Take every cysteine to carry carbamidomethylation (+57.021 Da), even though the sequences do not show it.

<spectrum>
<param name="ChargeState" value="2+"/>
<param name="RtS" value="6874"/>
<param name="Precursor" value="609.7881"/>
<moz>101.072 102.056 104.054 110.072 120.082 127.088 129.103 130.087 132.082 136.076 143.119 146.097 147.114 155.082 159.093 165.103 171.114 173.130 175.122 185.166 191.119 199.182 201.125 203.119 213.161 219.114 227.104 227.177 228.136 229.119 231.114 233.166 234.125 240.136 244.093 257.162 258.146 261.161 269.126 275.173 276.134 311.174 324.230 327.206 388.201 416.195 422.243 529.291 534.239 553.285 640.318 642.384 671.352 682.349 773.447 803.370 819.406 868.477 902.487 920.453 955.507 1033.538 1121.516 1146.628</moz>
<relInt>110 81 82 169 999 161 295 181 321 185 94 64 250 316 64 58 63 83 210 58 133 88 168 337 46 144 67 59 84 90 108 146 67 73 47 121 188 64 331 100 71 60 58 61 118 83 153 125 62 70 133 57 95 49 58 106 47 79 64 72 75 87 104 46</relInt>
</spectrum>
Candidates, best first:
- PGNFYSMFQK [99%]
Molecular formula: C57H79N13O15S
Calculated mass: 1217.5539 Da
Error: +6.3 ppm
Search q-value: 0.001
Protein: Gcf1p (GCF1, Q59QB8)
Protein positions: 112-121
Precursor neutral mass: 1217.562 Da
Termini: one end was not made by the enzyme
Order taken from the database: none
Peak identities: 147.114 -> y(1)+; 275.173 -> y(2)+; 422.243 -> y(3)+; 553.285 -> y(4)+; 640.318 -> y(5)+; 1121.516 -> y(9)+; 155.082 -> b(2)+; 269.126 -> b(3)+; 416.195 -> b(4)+; 129.103 -> y(1)-H2O+; 130.087 -> y(1)-NH3+; 257.162 -> y(2)-H2O+; 258.146 -> y(2)-NH3+; 127.088 -> a(2)+; 388.201 -> a(4)+; 276.134 -> int FQ; 101.072 -> immonium Q; 104.054 -> immonium M; 120.082 -> immonium F; 136.076 -> immonium Y

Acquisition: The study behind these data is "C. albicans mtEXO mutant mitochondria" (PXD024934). Organism(s): Candida albicans. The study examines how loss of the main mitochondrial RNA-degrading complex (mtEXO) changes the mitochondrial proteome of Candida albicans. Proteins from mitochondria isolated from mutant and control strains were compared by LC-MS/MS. Sample conditions: material: isolated mitochondria; extract: FASP trypsin digest. Digest: trypsin. The fragmentation method was HCD, and the measurements were made on LTQ Orbitrap Elite.